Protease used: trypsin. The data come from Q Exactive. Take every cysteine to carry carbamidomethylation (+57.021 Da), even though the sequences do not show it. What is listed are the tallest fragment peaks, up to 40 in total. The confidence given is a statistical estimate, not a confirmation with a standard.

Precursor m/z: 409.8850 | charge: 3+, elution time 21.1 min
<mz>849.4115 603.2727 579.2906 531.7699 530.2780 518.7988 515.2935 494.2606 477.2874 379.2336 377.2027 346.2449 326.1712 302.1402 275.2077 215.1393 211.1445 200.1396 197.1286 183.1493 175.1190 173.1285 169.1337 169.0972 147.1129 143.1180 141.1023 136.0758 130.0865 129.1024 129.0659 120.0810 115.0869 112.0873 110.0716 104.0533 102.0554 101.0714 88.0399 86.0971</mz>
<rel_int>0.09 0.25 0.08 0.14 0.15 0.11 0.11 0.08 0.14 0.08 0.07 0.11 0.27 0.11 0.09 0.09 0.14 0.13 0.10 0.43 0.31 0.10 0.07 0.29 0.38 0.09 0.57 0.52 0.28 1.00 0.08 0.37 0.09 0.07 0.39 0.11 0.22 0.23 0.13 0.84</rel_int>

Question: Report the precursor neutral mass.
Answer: Take the m/z, subtract 1.00728, multiply what remains by 3, and you get 1226.633 Da.

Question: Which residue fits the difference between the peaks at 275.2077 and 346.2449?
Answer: Subtraction gives 71.0372, which matches the residue mass of alanine (A) (71.0371).

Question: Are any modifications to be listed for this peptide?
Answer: The answer is no.

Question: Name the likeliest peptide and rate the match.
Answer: PAPIDQEMAKK, 99%

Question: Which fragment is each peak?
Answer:
| m/z | ion |
|---|---|
| 147.1129 | y1 |
| 275.2077 | y2 |
| 346.2449 | y3 |
| 477.2874 | y4 |
| 849.4115 | y7 |
| 530.2780 | y9^2+ |
| 169.0972 | b2 |
| 379.2336 | b4 |
| 494.2606 | b5 |
| 129.1024 | y1-H2O |
| 130.0865 | y1-NH3 |
| 141.1023 | a2 |
| 326.1712 | internal PID |
| 86.0971 | imm(L/I) |
| 88.0399 | imm(D) |
| 101.0714 | imm(Q) |
| 102.0554 | imm(E) |
| 104.0533 | imm(M) |

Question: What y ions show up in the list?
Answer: y1, y2, y3, y4, y7 and y9.

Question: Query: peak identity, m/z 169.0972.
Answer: For m/z 169.0972, the assignment is b2: the first 2 residues (PA), charge 1+.

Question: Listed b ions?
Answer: b2, b4 and b5.